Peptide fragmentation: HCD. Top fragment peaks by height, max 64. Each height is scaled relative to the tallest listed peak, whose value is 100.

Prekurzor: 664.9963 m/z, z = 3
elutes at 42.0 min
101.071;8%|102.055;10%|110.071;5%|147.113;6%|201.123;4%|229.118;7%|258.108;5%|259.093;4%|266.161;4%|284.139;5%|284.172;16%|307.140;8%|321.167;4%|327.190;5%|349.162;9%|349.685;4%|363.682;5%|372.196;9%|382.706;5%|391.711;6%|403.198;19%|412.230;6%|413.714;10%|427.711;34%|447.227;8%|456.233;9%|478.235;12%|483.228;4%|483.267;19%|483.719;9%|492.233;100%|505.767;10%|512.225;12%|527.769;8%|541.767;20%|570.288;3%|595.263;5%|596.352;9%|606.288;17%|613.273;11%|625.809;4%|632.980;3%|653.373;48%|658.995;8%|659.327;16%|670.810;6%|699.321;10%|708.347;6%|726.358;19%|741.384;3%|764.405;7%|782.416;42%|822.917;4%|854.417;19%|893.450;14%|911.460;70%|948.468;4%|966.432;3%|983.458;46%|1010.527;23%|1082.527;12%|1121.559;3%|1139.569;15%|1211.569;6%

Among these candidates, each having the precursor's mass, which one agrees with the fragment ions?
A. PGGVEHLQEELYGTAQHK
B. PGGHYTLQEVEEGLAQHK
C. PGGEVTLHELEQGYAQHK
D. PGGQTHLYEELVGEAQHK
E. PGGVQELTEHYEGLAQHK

The answer is B. Matched b and y ions stand at 6 for A, 34 for B, 5 for C, 13 for D and 17 for E.

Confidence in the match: 99%
Annotation: y1 +K (147.113) | y2 +H (284.172) | y3 +Q (412.230) | y4 +A (483.267) | y5 +L (596.352) | y6 +G (653.373) | y6++ (327.190) | y7 +E (782.416) | y7++ (391.711) | y8 +E (911.460) | y8++ (456.233) | y9 +V (1010.527) | y9++ (505.767) | y10 +E (1139.569) | y10++ (570.288) | y13++ +TLQ (741.384) | y14++ +Y (822.917) | y17++ +GGH (948.468) | b4 (349.162) | b5 +Y (512.225) | b6 +T (613.273) | b6++ (307.140) | b7 +L (726.358) | b7++ (363.682) | b8 +Q (854.417) | b8++ (427.711) | b9 +E (983.458) | b9++ (492.233) | b10 +V (1082.527) | b10++ (541.767) | b11 +E (1211.569) | b11++ (606.288) | b12++ +E (670.810) | b13++ +G (699.321) | y2-H2O (266.161) | y7-H2O (764.405) | y7-H2O++ (382.706) | y8-H2O (893.450) | y8-H2O++ (447.227) | y10-H2O (1121.559) | y11-NH3++ (625.809) | b6-H2O (595.263) | b7-H2O (708.347) | b9-NH3 (966.432) | b9-H2O++ (483.228) | b9-NH3++ (483.719) | a4 (321.167) | precursor-H2O+++ (658.995) | precursor-NH3+++ (659.327) | int. EV-CO (201.123) | int. EV (229.118) | int. QE (258.108) | int. EE (259.093) | Imm-Q (101.071) | Imm-E (102.055) | Imm-H (110.071)